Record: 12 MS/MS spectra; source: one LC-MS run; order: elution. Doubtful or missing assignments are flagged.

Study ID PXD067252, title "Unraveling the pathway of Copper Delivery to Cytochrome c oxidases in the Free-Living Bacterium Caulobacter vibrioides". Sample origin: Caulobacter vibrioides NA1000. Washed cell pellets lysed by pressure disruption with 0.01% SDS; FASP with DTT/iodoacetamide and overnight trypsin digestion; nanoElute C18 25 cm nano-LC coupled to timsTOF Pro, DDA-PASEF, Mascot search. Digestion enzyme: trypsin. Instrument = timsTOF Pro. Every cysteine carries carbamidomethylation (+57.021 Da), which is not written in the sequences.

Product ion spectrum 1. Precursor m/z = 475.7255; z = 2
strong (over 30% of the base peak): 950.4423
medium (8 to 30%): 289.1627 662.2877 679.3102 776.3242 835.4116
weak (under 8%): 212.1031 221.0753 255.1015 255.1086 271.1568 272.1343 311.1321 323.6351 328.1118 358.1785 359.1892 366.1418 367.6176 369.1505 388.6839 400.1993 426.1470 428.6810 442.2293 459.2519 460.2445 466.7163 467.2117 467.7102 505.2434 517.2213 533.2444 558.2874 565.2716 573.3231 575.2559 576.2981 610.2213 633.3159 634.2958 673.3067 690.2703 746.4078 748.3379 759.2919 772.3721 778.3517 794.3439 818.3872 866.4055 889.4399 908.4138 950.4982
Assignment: DRNFENR
Conf.: 0.99
Fragment matches:
255.1086: b2-NH3
272.1343: b2
289.1627: y2
358.1785: a3
369.1505: b3-NH3
466.7163: prec-H2O 2+
467.2117: prec-NH3 2+
533.2444: b4
565.2716: y4
634.2958: a5
662.2877: b5
679.3102: y5
748.3379: a6
759.2919: b6-NH3
776.3242: b6
818.3872: y6-NH3
835.4116: y6
950.4423: prec

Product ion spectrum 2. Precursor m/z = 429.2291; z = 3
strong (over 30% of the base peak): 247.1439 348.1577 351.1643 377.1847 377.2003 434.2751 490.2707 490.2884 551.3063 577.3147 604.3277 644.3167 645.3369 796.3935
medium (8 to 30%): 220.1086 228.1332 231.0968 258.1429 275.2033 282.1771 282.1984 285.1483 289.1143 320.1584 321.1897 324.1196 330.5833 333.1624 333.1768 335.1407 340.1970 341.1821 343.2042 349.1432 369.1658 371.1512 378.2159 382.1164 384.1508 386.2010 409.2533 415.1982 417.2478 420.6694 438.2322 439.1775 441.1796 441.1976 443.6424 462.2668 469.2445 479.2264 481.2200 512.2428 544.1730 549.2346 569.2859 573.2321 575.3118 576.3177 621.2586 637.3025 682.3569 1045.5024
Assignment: LKGYYGNLTEK
Conf.: 0.90
Fragment matches:
258.1429: y2-H2O
282.1771: b3-NH3
333.1624: b6-NH3 2+
377.2003: y3
384.1508: internal GYY
386.2010: internal GNLT
434.2751: a4
462.2668: b4
490.2884: y4
604.3277: y5
644.3167: y6-NH3
682.3569: b6
796.3935: b7

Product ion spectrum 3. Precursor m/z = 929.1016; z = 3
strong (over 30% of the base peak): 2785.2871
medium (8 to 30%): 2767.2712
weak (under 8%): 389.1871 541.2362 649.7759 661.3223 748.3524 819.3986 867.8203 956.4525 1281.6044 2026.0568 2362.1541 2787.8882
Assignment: HSSGGSSGGAAAATASGMVTIAHASDGGGSIR
Conf.: 0.60
Runners-up: another sequence or form (prob. 0.40)
Fragment matches:
541.2362: b14-H2O 2+
661.3223: y7
748.3524: y8
819.3986: y9
956.4525: y10
2785.2871: prec

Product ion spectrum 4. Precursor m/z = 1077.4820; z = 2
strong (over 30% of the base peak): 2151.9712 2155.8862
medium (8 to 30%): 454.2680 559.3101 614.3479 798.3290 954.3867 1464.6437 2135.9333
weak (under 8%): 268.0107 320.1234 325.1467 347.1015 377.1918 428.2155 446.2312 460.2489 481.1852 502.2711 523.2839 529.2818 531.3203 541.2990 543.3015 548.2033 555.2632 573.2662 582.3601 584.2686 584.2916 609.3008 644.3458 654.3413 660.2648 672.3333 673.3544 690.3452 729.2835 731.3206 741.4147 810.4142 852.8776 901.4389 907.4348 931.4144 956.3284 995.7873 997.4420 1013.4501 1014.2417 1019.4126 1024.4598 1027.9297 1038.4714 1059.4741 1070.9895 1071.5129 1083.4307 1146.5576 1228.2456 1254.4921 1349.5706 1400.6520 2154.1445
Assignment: AVLSTSMPLGNETGM(+15.99)TDEER
Conf.: 0.90
Fragment matches:
454.2680: b5-H2O
541.2990: b6-H2O
559.3101: b6
672.3333: b7-H2O
690.3452: b7
954.3867: y8
1083.4307: y9
1254.4921: y11
1349.5706: y12-H2O
1464.6437: y13

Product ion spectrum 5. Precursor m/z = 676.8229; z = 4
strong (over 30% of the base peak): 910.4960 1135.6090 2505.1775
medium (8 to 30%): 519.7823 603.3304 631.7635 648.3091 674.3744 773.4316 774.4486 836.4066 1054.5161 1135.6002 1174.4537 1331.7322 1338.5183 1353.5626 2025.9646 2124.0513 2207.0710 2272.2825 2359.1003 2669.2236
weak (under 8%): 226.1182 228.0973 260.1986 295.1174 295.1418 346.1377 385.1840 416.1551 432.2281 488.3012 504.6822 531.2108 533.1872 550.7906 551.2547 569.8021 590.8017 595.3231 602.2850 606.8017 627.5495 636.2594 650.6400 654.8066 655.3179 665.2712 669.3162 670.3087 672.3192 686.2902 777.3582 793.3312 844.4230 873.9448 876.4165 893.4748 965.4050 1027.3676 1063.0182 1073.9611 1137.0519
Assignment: AQFSM(+15.99)VYDHYDPVPQHVADEVIK
Conf.: 0.99
Fragment matches:
226.1182: internal PQ
260.1986: y2
416.1551: internal YDH
488.3012: y4
519.7823: y9 2+
603.3304: y5
648.3091: internal PQHVAD
672.3192: prec-H2O 4+
674.3744: y6
773.4316: y7
873.9448: y15 2+
893.4748: y8-NH3
910.4960: y8
1135.6090: y10
1331.7322: y12
2124.0513: y18
2207.0710: y19-CH4SO
2505.1775: y21

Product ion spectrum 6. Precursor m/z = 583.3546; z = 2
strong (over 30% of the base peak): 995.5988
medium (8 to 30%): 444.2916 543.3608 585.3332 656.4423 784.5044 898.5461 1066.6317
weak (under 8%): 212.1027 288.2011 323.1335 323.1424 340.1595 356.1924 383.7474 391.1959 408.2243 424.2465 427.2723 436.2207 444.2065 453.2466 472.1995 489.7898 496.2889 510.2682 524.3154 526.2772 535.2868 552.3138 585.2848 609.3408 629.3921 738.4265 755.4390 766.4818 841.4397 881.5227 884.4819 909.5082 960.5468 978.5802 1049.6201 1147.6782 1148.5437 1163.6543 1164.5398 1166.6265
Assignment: VAPNQLVGVLR
Conf.: 0.99
Fragment matches:
212.1027: internal PN
288.2011: y2
340.1595: internal PNQ
356.1924: internal NQL
427.2723: y4-NH3
444.2916: y4
453.2466: internal PNQL
489.7898: y9-NH3 2+
510.2682: b5
543.3608: y5
552.3138: internal PNQLV
656.4423: y6
784.5044: y7
881.5227: y8-NH3
898.5461: y8
978.5802: y9-NH3
995.5988: y9
1049.6201: y10-NH3
1066.6317: y10

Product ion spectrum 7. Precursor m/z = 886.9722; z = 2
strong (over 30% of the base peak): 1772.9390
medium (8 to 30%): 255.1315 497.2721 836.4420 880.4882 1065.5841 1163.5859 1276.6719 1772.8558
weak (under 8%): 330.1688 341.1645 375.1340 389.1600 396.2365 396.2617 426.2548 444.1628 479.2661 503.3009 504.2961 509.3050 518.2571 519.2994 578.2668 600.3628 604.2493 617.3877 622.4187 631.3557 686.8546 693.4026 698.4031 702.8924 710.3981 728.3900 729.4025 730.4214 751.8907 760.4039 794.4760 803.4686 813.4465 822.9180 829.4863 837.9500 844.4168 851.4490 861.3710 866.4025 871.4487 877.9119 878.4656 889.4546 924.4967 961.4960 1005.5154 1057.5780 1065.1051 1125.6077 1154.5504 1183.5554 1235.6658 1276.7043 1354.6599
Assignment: TPAGGLITTCANLTNLR
Conf.: 0.90
Fragment matches:
479.2661: b6-H2O
497.2721: b6
730.4214: y6
836.4420: y16 2+
878.4656: prec-NH3 2+
961.4960: y8
1163.5859: y10
1276.6719: y11
1354.6599: b14-NH3
1772.9390: prec

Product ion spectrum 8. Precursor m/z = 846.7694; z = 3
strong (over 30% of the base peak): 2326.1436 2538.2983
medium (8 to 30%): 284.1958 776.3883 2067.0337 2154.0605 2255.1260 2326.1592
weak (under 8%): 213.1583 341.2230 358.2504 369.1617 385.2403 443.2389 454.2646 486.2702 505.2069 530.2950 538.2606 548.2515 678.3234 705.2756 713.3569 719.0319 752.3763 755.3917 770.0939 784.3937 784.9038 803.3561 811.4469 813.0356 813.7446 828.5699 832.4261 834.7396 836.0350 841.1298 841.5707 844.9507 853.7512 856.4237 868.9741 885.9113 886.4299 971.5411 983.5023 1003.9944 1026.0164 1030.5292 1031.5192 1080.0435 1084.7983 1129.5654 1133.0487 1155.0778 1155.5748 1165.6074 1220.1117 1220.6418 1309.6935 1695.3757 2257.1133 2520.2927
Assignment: VLATSGCDLLTVHAEPQVMQAAVK
Conf.: 0.90
Fragment matches:
213.1583: b2
284.1958: b3
385.2403: b4
454.2646: b5-H2O
486.2702: y9 2+
752.3763: y21 3+
784.3937: b15 2+
811.4469: y15 2+
813.7446: y23 3+
971.5411: y9
1030.5292: b10
1155.0778: y22-NH3 2+
1155.5748: y22-NH3 2+ M+1
1220.1117: y23 2+
2067.0337: y19
2154.0605: y20
2255.1260: y21
2326.1592: y22
2538.2983: prec

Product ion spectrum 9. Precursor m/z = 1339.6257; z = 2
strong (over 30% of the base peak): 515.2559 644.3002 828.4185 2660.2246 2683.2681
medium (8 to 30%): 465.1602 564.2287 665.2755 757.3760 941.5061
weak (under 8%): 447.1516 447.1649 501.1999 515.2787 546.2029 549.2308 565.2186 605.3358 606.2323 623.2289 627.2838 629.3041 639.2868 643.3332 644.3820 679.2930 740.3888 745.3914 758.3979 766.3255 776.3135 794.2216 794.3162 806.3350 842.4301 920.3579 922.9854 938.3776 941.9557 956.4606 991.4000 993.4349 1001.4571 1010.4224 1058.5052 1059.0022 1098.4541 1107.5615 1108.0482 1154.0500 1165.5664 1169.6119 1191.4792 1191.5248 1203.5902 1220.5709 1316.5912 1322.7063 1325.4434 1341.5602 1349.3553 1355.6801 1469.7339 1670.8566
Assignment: DGYEVTEGSASLNGEDLLALEPNER
Conf.: 0.99
Fragment matches:
447.1516: b4-H2O
465.1602: b4
515.2559: y4
564.2287: b5
644.3002: y5
665.2755: b6
757.3760: y6
766.3255: a7
776.3135: b7-H2O
794.3162: b7
828.4185: y7
920.3579: b9-H2O
938.3776: b9
941.5061: y8
991.4000: b10-H2O
1107.5615: y21 2+
1169.6119: y10
1191.5248: b12-H2O
1355.6801: y12
1469.7339: y13

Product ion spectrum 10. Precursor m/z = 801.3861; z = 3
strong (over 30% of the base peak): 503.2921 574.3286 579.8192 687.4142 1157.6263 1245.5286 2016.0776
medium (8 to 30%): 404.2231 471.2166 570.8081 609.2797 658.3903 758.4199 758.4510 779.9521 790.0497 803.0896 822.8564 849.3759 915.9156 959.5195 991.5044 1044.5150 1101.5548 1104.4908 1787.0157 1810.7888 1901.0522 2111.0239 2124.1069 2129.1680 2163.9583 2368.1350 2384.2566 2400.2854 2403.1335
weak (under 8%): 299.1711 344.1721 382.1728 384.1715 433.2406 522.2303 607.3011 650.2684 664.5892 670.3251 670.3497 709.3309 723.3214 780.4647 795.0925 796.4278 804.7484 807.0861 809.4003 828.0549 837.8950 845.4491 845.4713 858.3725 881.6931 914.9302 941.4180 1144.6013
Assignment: AGYEDWSHWLPTNSALAVQTR
Conf.: 0.99
Fragment matches:
299.1711: internal AVQ
404.2231: y3
471.2166: internal PTNSA
503.2921: y4
570.8081: y11-NH3 2+
574.3286: y5
687.4142: y6
758.4510: y7
822.8564: b14 2+
845.4713: y8
849.3759: b15-H2O 2+
858.3725: b15 2+
941.4180: b17-H2O 2+
959.5195: y9
991.5044: y17 2+
1157.6263: y11
1245.5286: b10
2111.0239: y18

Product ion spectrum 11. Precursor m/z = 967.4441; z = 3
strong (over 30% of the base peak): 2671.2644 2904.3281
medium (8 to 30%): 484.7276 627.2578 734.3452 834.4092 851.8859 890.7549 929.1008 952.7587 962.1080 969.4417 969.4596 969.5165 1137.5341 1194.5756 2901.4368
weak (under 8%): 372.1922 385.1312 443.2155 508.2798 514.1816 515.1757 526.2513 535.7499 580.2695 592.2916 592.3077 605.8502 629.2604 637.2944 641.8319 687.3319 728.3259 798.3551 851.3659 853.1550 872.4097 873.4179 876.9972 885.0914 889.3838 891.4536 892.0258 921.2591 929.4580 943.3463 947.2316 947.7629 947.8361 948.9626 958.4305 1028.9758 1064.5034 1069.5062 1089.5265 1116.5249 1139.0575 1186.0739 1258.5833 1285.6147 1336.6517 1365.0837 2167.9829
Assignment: DDPGELFACLDRDDVLTPHPGEFER
Conf.: 0.90
Fragment matches:
385.1312: b4
443.2155: internal DDVL
484.7276: y8 2+
514.1816: b5
526.2513: y9-H2O 2+
580.2695: y4
627.2578: b6
637.2944: y5
734.3452: y6
834.4092: y14 2+
851.3659: b15-NH3 2+
890.7549: y23 3+
929.1008: y24 3+
958.4305: b17-NH3 2+
1069.5062: y9
1137.5341: y19 2+
1258.5833: y21 2+

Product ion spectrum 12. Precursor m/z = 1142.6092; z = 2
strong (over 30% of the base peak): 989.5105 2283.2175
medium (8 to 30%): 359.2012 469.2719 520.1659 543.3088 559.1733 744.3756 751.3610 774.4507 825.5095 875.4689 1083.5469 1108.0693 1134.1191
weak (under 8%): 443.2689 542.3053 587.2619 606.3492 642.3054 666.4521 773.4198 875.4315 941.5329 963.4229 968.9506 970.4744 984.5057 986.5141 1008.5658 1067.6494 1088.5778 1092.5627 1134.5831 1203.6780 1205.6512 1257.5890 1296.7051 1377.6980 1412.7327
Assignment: GVAIEGDTQIVLVDTPGIFSPR
Conf.: 0.90
Fragment matches:
359.2012: y3
642.3054: b7
773.4198: y7
984.5057: b10
989.5105: y9
1083.5469: b11
1088.5778: y10
1134.1191: prec-NH3 2+